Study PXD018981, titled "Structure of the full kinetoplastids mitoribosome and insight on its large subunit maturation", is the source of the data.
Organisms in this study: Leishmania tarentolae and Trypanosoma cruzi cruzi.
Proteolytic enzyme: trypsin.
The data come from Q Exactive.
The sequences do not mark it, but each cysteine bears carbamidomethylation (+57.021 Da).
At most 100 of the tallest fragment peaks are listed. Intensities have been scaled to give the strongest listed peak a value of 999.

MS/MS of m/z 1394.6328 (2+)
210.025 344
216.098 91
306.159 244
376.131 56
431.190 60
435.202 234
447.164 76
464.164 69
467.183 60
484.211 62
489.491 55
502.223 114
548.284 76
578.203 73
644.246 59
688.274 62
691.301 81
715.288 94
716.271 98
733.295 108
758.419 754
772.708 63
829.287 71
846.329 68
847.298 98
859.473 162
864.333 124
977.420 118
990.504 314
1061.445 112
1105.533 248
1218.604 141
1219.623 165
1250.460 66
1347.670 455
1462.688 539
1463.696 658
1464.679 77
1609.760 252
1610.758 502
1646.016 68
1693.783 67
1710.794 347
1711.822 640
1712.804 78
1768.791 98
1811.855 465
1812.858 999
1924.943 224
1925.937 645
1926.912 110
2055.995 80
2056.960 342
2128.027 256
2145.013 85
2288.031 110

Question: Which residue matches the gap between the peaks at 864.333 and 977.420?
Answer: The spacing of 113.087 matches leucine or isoleucine (L/I), whose residue mass is 113.084.

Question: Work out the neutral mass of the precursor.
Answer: 2787.251 Da, the result of (m/z minus 1.00728) times 2.

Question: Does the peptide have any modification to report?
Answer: Yes. What should be reported: deamidation on N13.

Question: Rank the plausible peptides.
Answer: ASQNTCAMLTTFN[Deamidated]EIDMTPLIEMR (very strong)

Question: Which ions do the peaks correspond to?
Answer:
306.16  y2
435.20  y3
548.28  y4
758.42  y6
859.47  y7
990.50  y8
1105.53  y9
1218.60  y10
1347.67  y11
1462.69  y12
1609.76  y13
1710.79  y14
1811.86  y15
1924.94  y16
2056.00  y17
502.22  b5
733.30  b7
864.33  b8
977.42  b9
1693.78  y14-NH3
484.21  b5-H2O
644.25  b6-H2O
715.29  b7-H2O
716.27  b7-NH3
846.33  b8-H2O
847.30  b8-NH3
1061.45  b10-NH3
216.10  SQ internal
376.13  NTC internal
431.19  SQNT internal
447.16  NTCA internal
464.16  TCAM internal
1463.70  y12 isotope
1812.86  y15 isotope